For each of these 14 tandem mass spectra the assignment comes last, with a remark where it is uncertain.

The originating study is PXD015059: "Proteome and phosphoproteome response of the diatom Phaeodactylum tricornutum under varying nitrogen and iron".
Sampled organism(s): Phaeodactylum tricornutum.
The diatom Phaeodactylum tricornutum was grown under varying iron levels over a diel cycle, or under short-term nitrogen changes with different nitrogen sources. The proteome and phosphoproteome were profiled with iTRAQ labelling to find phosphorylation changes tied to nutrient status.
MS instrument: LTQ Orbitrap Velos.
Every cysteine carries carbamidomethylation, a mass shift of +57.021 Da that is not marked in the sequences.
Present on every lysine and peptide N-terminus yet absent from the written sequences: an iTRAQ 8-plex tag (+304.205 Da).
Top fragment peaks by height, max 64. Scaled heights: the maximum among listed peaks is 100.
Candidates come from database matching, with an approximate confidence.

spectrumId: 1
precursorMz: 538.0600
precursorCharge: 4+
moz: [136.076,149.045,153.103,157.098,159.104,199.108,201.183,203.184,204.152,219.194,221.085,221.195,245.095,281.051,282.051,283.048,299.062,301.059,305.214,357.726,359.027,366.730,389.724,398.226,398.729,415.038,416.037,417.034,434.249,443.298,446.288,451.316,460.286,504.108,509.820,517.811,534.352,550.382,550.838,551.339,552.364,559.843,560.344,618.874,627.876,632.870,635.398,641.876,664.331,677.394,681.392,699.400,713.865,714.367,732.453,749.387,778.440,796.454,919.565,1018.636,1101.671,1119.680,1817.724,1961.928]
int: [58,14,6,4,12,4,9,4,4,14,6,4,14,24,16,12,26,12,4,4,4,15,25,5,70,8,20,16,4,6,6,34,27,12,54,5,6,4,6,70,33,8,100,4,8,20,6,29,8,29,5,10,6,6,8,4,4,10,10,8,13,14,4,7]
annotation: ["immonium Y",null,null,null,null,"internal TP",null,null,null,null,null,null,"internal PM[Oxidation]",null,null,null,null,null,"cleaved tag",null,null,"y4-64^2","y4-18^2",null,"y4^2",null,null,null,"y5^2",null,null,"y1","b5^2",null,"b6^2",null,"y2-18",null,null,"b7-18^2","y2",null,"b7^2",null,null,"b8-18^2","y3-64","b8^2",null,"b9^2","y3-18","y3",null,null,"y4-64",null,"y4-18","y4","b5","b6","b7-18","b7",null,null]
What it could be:
#1 RFTPIVTYAPM[Oxidation]TK - very high
Formula: C85[13C]14H161N23[15N]2O25S
Intensity explained: 68%
Backbone bonds with an ion: 8 of 12
Stretches of unproven order: R1-I5

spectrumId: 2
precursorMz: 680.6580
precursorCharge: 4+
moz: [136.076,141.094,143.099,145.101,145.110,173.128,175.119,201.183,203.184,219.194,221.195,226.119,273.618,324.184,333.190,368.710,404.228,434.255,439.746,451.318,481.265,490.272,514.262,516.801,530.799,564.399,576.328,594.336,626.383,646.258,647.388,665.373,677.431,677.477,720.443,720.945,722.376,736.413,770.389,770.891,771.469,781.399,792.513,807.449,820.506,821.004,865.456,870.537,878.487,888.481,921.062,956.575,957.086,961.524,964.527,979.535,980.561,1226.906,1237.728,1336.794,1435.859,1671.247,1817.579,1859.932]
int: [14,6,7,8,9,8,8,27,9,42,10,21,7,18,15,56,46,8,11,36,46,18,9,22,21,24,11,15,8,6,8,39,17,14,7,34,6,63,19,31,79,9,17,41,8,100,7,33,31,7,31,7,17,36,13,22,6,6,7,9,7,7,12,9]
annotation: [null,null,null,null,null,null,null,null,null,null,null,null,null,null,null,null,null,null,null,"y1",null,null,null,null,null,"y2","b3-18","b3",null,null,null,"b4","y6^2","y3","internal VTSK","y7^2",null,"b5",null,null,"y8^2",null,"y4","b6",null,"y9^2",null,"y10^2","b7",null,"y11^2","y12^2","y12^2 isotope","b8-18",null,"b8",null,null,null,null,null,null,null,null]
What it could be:
#1 STTAAAATVVTSKEDLLK selected as M+1 - very high
Formula: C98[13C]21H208N29[15N]3O38
Intensity explained: 52%
Backbone bonds with an ion: 14 of 17
Stretches of unproven order: S1-T3, K13-E14

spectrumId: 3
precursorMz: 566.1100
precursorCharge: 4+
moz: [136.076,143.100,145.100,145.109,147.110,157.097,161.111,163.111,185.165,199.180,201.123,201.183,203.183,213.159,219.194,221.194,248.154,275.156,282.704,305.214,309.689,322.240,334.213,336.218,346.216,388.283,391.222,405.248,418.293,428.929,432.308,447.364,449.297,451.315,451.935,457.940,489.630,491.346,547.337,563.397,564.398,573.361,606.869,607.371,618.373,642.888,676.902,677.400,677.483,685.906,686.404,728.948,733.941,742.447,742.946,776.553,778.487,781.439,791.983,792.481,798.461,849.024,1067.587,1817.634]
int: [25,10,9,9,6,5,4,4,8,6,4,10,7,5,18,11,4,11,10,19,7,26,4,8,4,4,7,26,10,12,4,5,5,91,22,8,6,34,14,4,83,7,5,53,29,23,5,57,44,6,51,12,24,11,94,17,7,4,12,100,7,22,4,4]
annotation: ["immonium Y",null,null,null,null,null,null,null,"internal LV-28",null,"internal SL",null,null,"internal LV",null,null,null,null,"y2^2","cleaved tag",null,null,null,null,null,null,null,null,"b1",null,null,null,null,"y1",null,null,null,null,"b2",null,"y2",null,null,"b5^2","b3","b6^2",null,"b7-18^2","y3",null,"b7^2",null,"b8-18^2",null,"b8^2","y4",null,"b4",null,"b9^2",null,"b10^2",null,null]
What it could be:
#1 LEAYKASLVILK selected as M+1 - very high
Formula: C85[13C]21H182N23[15N]3O26
Intensity explained: 68%
Backbone bonds with an ion: 11 of 11
Stretches of unproven order: none

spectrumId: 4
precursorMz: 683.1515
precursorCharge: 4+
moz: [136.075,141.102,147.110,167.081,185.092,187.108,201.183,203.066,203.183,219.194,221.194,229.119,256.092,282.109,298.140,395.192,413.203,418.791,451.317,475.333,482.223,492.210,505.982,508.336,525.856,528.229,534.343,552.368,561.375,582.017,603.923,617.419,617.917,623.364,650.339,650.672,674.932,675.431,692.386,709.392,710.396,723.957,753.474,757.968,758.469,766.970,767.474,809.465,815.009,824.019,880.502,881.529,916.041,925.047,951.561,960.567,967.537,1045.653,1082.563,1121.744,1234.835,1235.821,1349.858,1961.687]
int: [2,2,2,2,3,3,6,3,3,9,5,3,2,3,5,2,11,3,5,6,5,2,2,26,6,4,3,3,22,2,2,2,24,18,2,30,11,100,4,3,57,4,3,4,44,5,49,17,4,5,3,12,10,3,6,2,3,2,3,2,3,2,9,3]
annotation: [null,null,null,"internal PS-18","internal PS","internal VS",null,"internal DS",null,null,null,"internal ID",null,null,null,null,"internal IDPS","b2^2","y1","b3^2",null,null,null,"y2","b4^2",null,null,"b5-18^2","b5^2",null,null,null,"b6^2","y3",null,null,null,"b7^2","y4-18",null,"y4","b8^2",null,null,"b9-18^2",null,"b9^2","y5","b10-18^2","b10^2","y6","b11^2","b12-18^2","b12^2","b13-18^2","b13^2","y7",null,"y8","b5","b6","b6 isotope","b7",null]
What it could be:
#1 KVLTAIDPSIDSAVSDGK selected as M+1 - very high
Formula: C99[13C]21H206N29[15N]3O38
Intensity explained: 79%
Backbone bonds with an ion: 16 of 17
Stretches of unproven order: K1-V2

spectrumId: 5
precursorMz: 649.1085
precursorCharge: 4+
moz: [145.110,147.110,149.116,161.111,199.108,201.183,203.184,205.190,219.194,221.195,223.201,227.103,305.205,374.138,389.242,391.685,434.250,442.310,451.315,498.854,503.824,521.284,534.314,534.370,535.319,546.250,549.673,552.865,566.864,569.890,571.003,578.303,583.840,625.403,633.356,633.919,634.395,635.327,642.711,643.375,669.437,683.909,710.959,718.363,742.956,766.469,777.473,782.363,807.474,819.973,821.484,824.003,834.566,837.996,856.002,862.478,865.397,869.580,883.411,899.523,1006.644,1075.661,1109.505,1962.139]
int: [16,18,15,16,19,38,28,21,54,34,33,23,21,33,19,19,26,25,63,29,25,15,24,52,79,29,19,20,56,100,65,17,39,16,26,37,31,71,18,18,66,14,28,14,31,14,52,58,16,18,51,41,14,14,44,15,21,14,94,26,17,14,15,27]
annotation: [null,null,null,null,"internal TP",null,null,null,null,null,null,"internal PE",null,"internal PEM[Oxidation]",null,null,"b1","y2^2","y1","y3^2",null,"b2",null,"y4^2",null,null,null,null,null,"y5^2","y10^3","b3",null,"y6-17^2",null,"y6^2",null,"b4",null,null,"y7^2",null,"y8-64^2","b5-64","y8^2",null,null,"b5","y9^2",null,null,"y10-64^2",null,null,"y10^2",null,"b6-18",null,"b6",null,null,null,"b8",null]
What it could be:
#1 ESGGM[Oxidation]TPEM[Oxidation]AQAAIKK - very high
Formula: C89[13C]21H189N28[15N]3O35S2
Intensity explained: 50%
Backbone bonds with an ion: 15 of 15
Stretches of unproven order: none

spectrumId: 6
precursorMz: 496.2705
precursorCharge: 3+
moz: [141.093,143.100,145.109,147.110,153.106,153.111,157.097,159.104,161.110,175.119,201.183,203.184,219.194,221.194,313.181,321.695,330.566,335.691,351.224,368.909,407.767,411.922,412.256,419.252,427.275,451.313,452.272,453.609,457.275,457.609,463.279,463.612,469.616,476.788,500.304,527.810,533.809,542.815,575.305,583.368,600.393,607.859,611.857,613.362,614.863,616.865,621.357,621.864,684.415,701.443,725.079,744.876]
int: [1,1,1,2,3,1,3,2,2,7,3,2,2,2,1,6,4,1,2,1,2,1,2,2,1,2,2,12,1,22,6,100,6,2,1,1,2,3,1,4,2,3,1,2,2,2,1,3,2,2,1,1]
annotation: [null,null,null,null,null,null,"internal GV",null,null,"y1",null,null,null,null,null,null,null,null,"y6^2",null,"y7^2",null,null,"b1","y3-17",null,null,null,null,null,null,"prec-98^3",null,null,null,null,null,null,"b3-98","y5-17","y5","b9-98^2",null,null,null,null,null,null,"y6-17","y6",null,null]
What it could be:
#1 NS[Phospho]SLTGVLRR - low
#2 NSS[Phospho]LTGVLRR - low
These differ only in where the modification sits.

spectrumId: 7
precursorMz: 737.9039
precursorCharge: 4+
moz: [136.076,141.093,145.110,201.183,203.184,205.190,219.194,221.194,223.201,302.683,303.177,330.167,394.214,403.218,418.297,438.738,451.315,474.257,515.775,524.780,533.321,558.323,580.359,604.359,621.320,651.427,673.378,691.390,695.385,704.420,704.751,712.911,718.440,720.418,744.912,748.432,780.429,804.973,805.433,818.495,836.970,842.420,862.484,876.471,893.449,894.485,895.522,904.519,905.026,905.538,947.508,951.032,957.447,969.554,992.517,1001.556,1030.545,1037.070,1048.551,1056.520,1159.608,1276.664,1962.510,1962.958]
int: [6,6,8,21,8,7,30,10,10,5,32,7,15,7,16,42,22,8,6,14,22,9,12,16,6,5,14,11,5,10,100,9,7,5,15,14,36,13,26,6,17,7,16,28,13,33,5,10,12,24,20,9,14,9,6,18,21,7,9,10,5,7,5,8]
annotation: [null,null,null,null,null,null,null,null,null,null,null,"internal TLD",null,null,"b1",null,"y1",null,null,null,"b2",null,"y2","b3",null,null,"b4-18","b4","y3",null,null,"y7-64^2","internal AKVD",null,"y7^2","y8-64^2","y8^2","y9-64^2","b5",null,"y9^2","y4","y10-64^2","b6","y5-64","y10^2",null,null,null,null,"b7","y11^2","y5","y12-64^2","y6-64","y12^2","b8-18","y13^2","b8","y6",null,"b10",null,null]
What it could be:
#1 LDASNAATLDIAKVDM[Oxidation]DEK - very high
Formula: C105[13C]21H214N31[15N]3O43S
Intensity explained: 52%
Backbone bonds with an ion: 18 of 18
Stretches of unproven order: none

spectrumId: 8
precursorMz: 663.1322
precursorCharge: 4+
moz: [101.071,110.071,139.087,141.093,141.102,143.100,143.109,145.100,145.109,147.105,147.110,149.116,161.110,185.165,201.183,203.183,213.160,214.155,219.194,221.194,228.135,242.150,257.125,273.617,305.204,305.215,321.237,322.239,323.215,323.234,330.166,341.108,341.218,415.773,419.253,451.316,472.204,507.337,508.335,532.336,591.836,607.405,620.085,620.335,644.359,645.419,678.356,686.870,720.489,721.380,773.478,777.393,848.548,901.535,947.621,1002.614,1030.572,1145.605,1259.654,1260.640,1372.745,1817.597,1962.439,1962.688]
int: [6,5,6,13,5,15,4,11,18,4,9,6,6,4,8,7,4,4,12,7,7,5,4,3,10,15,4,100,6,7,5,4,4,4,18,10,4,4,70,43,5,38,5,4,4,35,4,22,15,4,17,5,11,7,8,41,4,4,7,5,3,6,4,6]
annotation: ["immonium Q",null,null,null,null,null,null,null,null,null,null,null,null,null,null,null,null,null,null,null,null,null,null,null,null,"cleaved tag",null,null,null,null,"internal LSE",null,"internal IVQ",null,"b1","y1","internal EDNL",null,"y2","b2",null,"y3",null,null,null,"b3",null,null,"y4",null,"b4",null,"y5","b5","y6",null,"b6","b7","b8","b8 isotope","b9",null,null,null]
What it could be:
#1 NILQQEDNLSEIVQLVGK selected as M+1 - very high
Formula: C102[13C]14H198N30[15N]2O37
Intensity explained: 44%
Backbone bonds with an ion: 15 of 17
Stretches of unproven order: S10-I12

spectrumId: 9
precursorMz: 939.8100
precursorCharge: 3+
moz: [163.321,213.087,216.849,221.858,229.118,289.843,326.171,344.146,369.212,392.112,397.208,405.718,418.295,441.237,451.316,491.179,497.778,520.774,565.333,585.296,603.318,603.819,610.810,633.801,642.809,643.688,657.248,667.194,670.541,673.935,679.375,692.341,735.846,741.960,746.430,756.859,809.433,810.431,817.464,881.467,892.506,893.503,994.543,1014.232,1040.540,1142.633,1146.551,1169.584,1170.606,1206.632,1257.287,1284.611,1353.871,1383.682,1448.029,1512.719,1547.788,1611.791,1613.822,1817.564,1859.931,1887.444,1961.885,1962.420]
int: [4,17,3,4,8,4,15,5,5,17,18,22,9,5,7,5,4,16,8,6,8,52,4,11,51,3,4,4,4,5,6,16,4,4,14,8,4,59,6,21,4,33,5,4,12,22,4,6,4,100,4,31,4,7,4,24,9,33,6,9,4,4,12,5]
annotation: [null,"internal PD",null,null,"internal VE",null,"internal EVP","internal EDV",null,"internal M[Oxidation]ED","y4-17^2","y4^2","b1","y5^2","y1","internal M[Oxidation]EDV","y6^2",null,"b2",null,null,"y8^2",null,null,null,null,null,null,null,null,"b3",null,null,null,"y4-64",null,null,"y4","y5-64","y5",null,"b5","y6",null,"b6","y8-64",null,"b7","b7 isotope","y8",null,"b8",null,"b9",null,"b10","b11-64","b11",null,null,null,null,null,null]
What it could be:
#1 IM[Oxidation]NTIM[Oxidation]EDVEVPDIAPM[Oxidation]DK - high
Formula: C106[13C]14H201N27[15N]2O41S3
Intensity explained: 71%
Backbone bonds with an ion: 14 of 18
Stretches of unproven order: T4-I5, P12-D13, P16-D18

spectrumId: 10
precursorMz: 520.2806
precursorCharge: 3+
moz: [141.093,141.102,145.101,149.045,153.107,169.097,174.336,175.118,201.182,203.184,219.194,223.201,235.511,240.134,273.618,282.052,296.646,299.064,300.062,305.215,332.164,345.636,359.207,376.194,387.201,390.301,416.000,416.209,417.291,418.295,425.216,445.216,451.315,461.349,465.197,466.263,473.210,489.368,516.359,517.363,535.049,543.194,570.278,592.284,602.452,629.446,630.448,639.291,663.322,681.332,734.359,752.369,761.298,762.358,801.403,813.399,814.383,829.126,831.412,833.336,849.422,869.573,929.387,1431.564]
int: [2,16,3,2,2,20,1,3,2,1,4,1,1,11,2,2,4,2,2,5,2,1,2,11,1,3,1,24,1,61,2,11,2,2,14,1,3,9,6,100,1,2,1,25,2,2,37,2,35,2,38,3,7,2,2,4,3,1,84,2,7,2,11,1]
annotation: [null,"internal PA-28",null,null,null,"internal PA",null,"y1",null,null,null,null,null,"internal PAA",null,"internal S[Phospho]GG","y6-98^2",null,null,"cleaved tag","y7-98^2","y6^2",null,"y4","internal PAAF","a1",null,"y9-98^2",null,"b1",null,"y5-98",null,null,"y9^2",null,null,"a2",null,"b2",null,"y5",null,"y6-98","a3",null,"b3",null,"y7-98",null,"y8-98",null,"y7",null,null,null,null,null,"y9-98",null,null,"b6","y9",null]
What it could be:
#1 LVIPAAFS[Phospho]GGSR - very high
Formula: C60[13C]7H112N18[15N]O21P
Intensity explained: 87%
Backbone bonds with an ion: 8 of 11
Stretches of unproven order: P4-A5, G9-S11

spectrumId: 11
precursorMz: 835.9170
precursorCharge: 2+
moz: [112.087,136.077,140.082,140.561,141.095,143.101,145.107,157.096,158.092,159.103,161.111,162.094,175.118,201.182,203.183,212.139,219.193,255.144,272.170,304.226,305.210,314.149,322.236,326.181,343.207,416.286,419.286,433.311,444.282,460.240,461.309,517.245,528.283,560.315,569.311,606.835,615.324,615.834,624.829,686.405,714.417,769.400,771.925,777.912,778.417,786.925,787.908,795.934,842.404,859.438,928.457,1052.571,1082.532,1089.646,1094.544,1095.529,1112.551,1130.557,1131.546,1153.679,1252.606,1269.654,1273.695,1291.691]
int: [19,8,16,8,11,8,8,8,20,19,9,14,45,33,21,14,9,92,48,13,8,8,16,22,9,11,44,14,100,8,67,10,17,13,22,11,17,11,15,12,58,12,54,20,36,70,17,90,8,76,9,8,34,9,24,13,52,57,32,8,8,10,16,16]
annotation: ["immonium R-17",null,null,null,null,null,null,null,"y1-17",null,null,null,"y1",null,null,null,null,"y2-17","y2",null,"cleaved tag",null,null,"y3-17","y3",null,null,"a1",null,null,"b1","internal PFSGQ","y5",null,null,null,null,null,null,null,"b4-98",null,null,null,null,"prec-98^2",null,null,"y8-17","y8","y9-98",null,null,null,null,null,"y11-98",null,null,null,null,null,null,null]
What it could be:
#1 RPSS[Phospho]PFSGQAPR - high
Formula: C62[13C]7H112N22[15N]O23P
Intensity explained: 40%
Backbone bonds with an ion: 6 of 11
Stretches of unproven order: P2-S4, P5-S7, G8-Q9

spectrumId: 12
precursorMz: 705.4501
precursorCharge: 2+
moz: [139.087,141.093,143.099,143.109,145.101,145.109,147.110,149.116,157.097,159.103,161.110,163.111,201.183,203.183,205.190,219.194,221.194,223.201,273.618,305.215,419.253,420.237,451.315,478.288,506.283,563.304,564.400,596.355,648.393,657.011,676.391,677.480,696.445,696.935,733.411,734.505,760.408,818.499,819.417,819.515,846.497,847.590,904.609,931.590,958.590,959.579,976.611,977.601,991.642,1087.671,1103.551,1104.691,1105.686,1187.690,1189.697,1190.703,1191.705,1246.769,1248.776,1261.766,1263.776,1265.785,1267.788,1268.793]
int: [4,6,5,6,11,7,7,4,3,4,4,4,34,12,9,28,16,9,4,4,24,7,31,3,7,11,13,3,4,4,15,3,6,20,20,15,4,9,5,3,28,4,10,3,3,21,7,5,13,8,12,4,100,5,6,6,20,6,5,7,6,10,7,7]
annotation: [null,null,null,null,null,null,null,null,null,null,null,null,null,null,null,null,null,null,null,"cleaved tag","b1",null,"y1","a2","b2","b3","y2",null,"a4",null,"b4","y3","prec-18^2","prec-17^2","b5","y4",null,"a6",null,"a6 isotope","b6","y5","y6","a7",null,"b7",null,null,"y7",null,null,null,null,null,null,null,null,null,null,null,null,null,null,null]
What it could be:
#1 NSGLGLLK - very high
Formula: C49[13C]14H112N16[15N]2O17
Intensity explained: 39%
Backbone bonds with an ion: 7 of 7
Stretches of unproven order: none

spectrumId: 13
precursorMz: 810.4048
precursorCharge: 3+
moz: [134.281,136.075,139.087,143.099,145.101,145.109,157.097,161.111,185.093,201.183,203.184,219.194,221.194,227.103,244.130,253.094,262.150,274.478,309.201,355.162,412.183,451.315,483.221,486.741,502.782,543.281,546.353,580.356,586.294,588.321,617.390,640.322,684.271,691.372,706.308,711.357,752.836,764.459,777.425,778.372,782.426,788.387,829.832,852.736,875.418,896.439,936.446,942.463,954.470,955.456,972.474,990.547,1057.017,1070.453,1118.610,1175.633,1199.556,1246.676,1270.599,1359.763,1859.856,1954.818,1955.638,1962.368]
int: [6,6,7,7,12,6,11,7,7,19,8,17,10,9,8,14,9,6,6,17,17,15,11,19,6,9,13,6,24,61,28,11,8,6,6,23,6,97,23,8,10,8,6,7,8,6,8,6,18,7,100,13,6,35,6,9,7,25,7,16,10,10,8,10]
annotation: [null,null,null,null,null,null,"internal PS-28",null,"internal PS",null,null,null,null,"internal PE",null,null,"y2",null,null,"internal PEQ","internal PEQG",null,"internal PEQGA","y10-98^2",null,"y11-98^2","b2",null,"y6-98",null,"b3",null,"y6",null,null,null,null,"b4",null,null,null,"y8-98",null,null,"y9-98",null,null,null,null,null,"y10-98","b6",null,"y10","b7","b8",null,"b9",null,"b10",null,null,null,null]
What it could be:
#1 LQAFPEQGALPSTTPSS[Phospho]ASR - low
#2 LQAFPEQGALPSTTPS[Phospho]SASR - very low
#3 LQAFPEQGALPSTTPSSAS[Phospho]R - very low
These differ only in where the modification sits.

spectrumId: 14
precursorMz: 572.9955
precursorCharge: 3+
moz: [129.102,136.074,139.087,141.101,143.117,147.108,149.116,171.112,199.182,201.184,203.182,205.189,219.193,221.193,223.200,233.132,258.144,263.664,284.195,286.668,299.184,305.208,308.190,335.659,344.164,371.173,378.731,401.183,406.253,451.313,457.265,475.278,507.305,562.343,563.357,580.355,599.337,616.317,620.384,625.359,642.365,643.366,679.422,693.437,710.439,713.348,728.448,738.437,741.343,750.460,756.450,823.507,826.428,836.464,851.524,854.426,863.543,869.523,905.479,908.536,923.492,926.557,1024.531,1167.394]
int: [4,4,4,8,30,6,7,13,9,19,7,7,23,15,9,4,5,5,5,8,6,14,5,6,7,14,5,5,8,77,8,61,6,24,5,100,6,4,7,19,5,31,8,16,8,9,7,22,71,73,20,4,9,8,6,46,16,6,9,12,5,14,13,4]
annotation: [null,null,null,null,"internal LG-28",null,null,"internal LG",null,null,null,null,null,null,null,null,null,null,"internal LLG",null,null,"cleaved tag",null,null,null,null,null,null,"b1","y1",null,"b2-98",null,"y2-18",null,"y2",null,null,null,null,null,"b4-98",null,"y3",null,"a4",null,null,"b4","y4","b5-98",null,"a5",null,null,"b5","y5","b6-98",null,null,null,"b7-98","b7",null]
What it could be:
#1 TS[Phospho]PALLGIEK - very high
Formula: C60[13C]14H130N17[15N]2O24P
Intensity explained: 66%
Backbone bonds with an ion: 7 of 9
Stretches of unproven order: S2-A4